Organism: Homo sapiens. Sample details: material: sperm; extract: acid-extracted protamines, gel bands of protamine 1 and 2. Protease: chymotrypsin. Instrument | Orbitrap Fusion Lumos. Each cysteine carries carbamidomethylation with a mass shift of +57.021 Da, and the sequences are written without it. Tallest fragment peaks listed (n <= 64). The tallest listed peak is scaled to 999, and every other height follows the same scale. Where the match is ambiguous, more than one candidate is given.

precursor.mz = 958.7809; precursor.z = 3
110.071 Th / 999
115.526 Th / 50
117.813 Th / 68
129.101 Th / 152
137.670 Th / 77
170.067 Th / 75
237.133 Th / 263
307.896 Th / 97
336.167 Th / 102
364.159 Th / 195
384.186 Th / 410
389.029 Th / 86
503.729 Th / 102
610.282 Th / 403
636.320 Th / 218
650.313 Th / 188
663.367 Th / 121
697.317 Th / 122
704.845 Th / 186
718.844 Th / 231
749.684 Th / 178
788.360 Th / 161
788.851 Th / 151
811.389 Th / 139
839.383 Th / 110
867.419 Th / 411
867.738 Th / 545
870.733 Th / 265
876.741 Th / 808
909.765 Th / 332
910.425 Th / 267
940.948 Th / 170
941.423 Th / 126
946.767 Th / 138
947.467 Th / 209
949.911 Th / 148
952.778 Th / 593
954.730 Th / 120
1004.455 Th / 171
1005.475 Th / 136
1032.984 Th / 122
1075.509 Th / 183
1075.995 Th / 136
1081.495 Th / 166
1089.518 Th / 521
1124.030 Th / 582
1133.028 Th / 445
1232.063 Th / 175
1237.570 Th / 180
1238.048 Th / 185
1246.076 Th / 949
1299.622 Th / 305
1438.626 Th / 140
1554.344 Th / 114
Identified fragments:
384.186 y3 +HVE
610.282 y5 +PE
697.317 y6 +S
867.419 y8 +GL
1438.626 y13
788.360 y14^2 +H
663.367 b5
1299.622 b11
650.313 b11^2
718.844 b12^2 +H
811.389 b14^2 +GQ
1004.455 b17^2 +EEQ
1032.984 b18^2 +G
1089.518 b19^2 +L
1133.028 b20^2 +S
1246.076 b22^2 +PE
1124.030 b20-H2O^2
1237.570 b22-NH3^2
952.778 parent-H2O^3
237.133 int(HV)
364.159 int(PEH)
110.071 Imm-H
ID: RQQLHGQEQGHHGQEEQGLSPEHVE [90%]
Chemical formula: C118H180N42O43
Theoretical neutral mass: 2873.3189 Da
Error: +0.7 ppm
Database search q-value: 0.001
Protein: Protamine-2 (PRM2, P04554)
Measured neutral mass: 2873.321 Da